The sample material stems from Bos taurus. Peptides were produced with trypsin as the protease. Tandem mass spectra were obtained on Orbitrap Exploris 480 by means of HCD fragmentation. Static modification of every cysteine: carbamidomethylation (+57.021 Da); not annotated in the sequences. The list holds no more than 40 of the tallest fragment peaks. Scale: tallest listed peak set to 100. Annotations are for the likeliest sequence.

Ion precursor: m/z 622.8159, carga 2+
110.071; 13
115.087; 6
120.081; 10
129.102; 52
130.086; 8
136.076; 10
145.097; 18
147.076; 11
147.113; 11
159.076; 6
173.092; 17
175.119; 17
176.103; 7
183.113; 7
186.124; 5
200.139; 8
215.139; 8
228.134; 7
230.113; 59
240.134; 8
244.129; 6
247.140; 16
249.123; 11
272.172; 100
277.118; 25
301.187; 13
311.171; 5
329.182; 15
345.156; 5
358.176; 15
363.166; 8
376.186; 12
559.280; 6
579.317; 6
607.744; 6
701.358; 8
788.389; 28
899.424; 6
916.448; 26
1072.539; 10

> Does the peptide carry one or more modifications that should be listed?
Negative.

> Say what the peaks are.
145.097 a2, 173.092 b2, 175.119 y1, 200.139 int VQ-CO, 228.134 int VQ, 230.113 b3, 272.172 y2, 301.187 a4, 311.171 b4-H2O, 329.182 b4, 701.358 y6, 788.389 y7, 899.424 y8-NH3, 916.448 y8, 1072.539 y10

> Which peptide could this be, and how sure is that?
TAGVQSSLNDPR [99%]

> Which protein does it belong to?
Retinol-binding protein 3 (RBP3, P12661), residues 75 to 86.

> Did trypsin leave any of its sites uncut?
Zero missed sites.

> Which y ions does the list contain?
y1, y2, y6, y7, y8 and y10.